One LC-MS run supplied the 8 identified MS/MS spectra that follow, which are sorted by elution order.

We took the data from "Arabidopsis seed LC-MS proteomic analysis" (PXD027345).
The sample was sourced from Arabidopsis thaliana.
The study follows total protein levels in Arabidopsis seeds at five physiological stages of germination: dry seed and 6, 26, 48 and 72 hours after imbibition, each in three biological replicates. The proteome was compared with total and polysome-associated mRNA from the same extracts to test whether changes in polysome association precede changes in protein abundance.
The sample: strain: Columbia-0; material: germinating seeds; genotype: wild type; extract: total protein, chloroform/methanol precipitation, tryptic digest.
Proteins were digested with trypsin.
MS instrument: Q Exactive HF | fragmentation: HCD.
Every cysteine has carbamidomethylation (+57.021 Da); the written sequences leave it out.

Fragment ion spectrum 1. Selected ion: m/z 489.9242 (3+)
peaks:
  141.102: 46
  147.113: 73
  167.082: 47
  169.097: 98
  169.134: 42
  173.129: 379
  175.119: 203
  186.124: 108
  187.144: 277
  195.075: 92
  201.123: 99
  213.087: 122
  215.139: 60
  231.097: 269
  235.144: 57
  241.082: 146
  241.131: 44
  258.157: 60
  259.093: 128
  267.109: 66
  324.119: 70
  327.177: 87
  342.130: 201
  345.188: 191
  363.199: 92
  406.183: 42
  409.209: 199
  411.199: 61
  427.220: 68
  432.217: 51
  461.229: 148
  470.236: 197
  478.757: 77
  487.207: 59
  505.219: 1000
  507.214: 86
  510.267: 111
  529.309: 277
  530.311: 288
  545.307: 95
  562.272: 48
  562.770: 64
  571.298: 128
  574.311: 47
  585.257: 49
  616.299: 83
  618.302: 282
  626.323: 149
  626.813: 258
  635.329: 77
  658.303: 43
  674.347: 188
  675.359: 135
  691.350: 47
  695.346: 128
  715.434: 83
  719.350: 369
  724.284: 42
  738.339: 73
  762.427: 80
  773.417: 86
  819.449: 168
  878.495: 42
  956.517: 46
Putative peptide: TRPDPQVEIQER
How sure: probable
Formula: C61H102N20O22
Precursor mass error: +2.1 ppm
Ion assignments: 175.119 y1; 241.131 b2-NH3; 258.157 b2; 432.217 y3; 470.236 b4; 510.267 b9-NH3^2+; 545.307 y4; 674.347 y5; 695.346 b6; 773.417 y6

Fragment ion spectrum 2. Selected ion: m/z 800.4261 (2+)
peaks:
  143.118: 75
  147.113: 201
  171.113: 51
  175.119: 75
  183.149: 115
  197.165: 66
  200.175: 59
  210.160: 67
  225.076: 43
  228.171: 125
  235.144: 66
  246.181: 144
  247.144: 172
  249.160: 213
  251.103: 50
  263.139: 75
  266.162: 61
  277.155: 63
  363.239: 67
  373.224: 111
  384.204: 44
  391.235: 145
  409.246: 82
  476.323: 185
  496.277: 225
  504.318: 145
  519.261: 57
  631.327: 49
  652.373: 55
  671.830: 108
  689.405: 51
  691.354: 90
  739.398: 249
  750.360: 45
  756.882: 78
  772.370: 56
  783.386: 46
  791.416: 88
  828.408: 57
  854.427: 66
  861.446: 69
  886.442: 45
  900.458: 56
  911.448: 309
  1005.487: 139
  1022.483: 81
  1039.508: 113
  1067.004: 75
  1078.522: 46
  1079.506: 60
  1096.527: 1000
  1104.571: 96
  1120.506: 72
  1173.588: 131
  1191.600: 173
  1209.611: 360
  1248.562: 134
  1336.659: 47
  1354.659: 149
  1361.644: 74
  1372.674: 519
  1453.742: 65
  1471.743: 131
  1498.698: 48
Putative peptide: KVYIGQGDSGVSYVK
How sure: secure
Formula: C72H114N18O23
Precursor mass error: +4.5 ppm
Ion assignments: 143.118 int. IG-CO; 147.113 y1; 171.113 int. IG; 200.175 a2; 210.160 b2-H2O; 228.171 b2; 235.144 int. VY-CO; 246.181 y2; 249.160 int. YI-CO; 251.103 int. SY; 263.139 int. VY; 277.155 int. YI; 363.239 a3; 373.224 b3-H2O; 391.235 b3; 409.246 y3; 476.323 a4; 496.277 y4; 504.318 b4; 652.373 y6; 739.398 y7; 791.416 precursor-H2O^2+; 854.427 y8; 861.446 b8; 911.448 y9; 1022.483 y10-NH3; 1039.508 y10; 1078.522 y11-H2O; 1079.506 y11-NH3; 1096.527 y11; 1104.571 b11; 1173.588 b12-H2O; 1191.600 b12; 1209.611 y12; 1336.659 b13-H2O; 1354.659 b13; 1372.674 y13; 1453.742 b14; 1471.743 y14

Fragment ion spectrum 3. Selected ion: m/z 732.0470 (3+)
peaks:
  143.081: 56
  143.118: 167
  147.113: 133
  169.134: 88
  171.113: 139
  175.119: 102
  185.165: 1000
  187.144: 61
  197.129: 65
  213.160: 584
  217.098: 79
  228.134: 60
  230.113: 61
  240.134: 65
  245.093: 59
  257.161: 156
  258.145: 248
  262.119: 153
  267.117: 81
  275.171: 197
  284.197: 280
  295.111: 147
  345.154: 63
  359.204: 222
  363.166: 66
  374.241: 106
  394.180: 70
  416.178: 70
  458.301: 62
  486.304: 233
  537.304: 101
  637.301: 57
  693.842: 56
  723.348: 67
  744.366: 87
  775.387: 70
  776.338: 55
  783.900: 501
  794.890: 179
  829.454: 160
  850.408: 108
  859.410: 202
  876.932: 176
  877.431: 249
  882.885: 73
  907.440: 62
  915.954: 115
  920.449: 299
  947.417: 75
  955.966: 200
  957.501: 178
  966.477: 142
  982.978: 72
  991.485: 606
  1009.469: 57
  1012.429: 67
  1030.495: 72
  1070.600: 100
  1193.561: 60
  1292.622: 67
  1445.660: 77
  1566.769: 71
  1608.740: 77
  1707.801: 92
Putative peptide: LVAASGEPGDRVQFTEYVQK
How sure: probable
Formula: C97H152N26O32
Precursor mass error: +5.7 ppm
Ion assignments: 143.081 int. AA; 143.118 int. VA-CO; 147.113 y1; 171.113 int. VA; 185.165 a2; 213.160 b2; 228.134 int. VQ; 230.113 int. AAS; 257.161 y2-H2O; 258.145 y2-NH3; 275.171 y2; 284.197 b3; 374.241 y3; 537.304 y4; 775.387 y13-NH3^2+; 783.900 y13^2+; 876.932 y15^2+; 877.431 y15^2+ M+1; 920.449 y16^2+; 955.966 y17^2+; 982.978 y18-NH3^2+; 991.485 y18^2+

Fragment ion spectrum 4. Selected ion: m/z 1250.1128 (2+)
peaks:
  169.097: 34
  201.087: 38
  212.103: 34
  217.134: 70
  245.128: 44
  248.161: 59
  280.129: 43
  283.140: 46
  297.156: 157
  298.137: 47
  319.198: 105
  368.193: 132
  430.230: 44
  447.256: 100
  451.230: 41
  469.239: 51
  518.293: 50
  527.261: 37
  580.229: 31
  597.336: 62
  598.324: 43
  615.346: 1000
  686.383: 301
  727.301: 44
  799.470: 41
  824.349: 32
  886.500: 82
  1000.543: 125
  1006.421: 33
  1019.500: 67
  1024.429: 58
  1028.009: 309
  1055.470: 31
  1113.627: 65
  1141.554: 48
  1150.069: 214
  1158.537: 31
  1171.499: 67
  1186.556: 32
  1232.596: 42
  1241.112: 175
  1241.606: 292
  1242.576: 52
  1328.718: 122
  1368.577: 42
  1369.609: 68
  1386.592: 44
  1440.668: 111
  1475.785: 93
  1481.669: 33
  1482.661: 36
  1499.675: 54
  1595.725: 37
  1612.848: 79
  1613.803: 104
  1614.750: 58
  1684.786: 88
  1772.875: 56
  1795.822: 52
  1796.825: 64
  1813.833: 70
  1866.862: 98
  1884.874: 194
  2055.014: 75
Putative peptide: EAPFPNACHFSQINSLAPAQATK
How sure: secure
Formula: C110H167N31O34S
Precursor mass error: +3.9 ppm
Ion assignments: 169.097 int. AP; 201.087 b2; 212.103 int. PN; 217.134 int. PF-CO; 245.128 int. PF; 248.161 y2; 280.129 b3-H2O; 283.140 int. PNA; 297.156 int. PAQ; 298.137 b3; 319.198 y3; 368.193 int. APAQ; 430.230 y4-NH3; 447.256 y4; 469.239 int. PAQAT; 518.293 y5; 527.261 int. PFPNA; 580.229 int. PNACH; 597.336 y6-H2O; 598.324 y6-NH3; 615.346 y6; 686.383 y7; 727.301 int. PNACHF; 799.470 y8; 886.500 y9; 1000.543 y10; 1006.421 b9-H2O; 1019.500 y19-NH3^2+; 1024.429 b9; 1028.009 y19^2+; 1113.627 y11; 1141.554 y21-NH3^2+; 1150.069 y21^2+; 1171.499 b10; 1241.112 precursor-H2O^2+; 1241.606 precursor-NH3^2+; 1328.718 y13; 1368.577 b12-H2O; 1386.592 b12; 1475.785 y14; 1481.669 b13-H2O; 1482.661 b13-NH3; 1499.675 b13; 1612.848 y15; 1772.875 y16; 1795.822 b16-H2O; 1796.825 b16-H2O M+1; 1813.833 b16; 1866.862 b17-H2O; 1884.874 b17; 2055.014 y19

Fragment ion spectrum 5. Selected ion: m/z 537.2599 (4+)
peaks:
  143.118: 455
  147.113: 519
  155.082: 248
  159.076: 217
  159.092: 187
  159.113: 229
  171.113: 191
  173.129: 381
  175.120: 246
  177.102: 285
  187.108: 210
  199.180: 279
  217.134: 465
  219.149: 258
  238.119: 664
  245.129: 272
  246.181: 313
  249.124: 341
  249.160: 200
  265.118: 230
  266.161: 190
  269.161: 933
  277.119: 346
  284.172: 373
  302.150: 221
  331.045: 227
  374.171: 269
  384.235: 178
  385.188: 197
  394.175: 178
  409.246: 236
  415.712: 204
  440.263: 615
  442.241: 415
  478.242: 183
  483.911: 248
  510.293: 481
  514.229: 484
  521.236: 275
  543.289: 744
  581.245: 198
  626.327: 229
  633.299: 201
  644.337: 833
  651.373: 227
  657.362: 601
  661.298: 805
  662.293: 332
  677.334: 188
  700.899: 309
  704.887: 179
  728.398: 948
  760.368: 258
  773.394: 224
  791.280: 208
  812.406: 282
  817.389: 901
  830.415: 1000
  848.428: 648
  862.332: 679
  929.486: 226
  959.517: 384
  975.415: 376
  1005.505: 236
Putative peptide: AVCHCYALEGASVAFTYVK
How sure: secure
Formula: C96H144N24O28S2
Precursor mass error: +3.8 ppm
Ion assignments: 143.118 a2; 147.113 y1; 171.113 b2; 246.181 y2; 409.246 y3; 510.293 y4; 581.245 b10^2+; 657.362 y5; 728.398 y6; 862.332 b7; 975.415 b8

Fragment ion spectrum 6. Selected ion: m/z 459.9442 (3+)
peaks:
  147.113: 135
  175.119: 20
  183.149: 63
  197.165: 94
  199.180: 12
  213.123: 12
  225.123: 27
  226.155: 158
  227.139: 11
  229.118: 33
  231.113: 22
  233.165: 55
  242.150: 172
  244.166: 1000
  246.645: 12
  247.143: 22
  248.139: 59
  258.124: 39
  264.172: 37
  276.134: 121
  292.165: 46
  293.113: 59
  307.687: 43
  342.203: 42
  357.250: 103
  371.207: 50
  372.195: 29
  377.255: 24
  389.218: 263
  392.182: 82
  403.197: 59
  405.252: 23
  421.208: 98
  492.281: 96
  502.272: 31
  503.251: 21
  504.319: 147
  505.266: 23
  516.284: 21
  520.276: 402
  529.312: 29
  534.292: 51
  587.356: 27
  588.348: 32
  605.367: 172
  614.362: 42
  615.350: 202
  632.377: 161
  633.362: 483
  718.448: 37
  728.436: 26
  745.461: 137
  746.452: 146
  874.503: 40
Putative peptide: KYEVILQFIPK
How sure: secure
Formula: C68H108N14O16
Precursor mass error: +2.9 ppm
Ion assignments: 147.113 y1; 226.155 y2-H2O; 227.139 y2-NH3; 229.118 int. EV; 242.150 int. LQ; 244.166 y2; 248.139 int. QF-CO; 264.172 a2; 276.134 int. QF; 292.165 b2; 293.113 int. YE; 342.203 int. EVI; 357.250 y3; 389.218 int. LQF; 392.182 int. YEV; 403.197 b3-H2O; 421.208 b3; 492.281 a4; 503.251 b4-NH3; 504.319 y4; 505.266 int. YEVI; 520.276 b4; 605.367 a5; 615.350 b5-H2O; 632.377 y5; 633.362 b5; 718.448 a6; 728.436 b6-H2O; 745.461 y6; 746.452 b6; 874.503 b7

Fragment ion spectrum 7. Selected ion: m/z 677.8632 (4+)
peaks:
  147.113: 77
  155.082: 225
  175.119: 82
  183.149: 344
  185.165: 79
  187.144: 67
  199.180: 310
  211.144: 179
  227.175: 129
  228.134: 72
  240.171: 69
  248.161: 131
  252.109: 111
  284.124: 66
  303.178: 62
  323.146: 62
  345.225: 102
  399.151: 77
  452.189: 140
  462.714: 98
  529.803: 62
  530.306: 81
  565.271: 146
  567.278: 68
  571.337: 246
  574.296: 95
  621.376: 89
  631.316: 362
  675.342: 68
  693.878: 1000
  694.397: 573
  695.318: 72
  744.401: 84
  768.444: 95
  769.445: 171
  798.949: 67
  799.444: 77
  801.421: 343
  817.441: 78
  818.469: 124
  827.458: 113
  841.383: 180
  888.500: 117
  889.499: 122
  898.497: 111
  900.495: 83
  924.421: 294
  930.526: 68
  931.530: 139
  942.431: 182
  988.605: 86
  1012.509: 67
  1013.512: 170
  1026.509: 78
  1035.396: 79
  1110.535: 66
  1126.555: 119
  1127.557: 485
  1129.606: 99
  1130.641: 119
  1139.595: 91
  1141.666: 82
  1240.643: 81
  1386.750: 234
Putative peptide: NHAEIEFTIGPIPADDGISKEIITK
How sure: secure
Formula: C121H194N30O40
Precursor mass error: +6.2 ppm
Ion assignments: 147.113 y1; 248.161 y2; 252.109 b2; 284.124 int. PAD; 323.146 b3; 399.151 int. PADD; 452.189 b4; 462.714 b8-H2O^2+; 565.271 b5; 693.878 y13^2+; 798.949 y15^2+; 799.444 y15^2+ M+1; 827.458 y16^2+; 841.383 b7; 924.421 b8-H2O; 942.431 b8; 988.605 y9; 1386.750 y13
Further peaks fit a co-eluting peptide: KGQSVAIFGLGAVGLGAAEGAR, 3+, precursor 677.05. Ions: 175.119 y1; 303.178 y3; 574.296 y6; 631.316 y7; 744.401 y8; 801.421 y9; 888.500 b9; 900.495 y10

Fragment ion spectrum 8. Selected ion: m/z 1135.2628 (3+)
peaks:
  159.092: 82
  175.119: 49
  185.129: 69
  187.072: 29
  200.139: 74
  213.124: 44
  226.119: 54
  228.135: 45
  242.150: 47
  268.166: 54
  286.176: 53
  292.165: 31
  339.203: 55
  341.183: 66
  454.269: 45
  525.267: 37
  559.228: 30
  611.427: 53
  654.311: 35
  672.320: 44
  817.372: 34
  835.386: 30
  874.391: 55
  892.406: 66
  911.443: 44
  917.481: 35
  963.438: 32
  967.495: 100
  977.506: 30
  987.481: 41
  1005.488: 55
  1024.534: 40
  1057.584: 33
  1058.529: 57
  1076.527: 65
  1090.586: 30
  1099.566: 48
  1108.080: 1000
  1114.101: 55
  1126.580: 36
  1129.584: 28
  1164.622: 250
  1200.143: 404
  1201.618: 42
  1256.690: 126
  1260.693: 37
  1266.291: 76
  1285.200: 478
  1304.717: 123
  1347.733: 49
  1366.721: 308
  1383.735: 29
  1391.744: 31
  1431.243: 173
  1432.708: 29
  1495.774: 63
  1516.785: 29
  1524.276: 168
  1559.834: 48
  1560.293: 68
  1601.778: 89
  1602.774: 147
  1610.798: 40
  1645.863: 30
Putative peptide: IATAGEEYGLAIPAITCRPDSTLGSVINSLASR
How sure: secure
Formula: C146H243N41O50S
Precursor mass error: +6.2 ppm
Ion assignments: 175.119 y1; 185.129 b2; 187.072 int. GE; 200.139 int. IN-CO; 228.135 int. IN; 242.150 int. GLA; 268.166 b3-H2O; 286.176 b3; 339.203 b4-H2O; 525.267 b6-H2O; 654.311 b7-H2O; 672.320 b7; 817.372 b8-H2O; 835.386 b8; 874.391 b9-H2O; 892.406 b9; 967.495 y18^2+; 987.481 b10-H2O; 1005.488 b10; 1058.529 b11-H2O; 1076.527 b11; 1099.566 y21-NH3^2+; 1108.080 y21^2+; 1129.584 precursor-NH3^3+; 1164.622 y22^2+; 1200.143 y23^2+; 1256.690 y24^2+; 1285.200 y25^2+; 1304.717 y13; 1366.721 y26^2+; 1431.243 y27^2+; 1495.774 y28^2+; 1516.785 y15; 1524.276 y29^2+